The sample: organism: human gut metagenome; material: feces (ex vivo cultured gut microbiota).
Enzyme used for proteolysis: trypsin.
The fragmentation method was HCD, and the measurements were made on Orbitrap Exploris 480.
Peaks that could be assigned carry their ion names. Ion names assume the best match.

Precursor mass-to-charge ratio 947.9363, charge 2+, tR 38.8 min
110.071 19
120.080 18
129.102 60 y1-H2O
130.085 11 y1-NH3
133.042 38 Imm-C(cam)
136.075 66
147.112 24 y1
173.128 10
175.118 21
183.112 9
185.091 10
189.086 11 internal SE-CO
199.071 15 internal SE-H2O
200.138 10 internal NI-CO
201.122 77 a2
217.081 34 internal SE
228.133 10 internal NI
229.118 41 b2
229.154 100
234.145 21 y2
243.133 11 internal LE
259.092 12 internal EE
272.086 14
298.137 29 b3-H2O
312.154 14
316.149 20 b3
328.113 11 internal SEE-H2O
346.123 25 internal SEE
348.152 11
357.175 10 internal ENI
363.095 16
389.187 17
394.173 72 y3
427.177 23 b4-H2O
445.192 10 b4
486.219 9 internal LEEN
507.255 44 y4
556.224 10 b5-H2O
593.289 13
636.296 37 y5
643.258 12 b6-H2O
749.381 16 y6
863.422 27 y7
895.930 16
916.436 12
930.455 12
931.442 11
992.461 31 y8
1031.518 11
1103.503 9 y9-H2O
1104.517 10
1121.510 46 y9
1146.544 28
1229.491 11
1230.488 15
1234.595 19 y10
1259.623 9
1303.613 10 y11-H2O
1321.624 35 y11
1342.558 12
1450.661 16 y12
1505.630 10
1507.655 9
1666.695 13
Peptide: DLSEESLEENIEIC(+57.02)SK
Estimated confidence: very high, 99%
Also possible: none
Molecular formula: C77H127N19O34S; Precursor error: +3.5 ppm; Explained intensity: 63%; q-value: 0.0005; Observed mass: 1893.858 Da; Termini: one end was not made by the enzyme; Order not fixed by the main ion series: D1-L2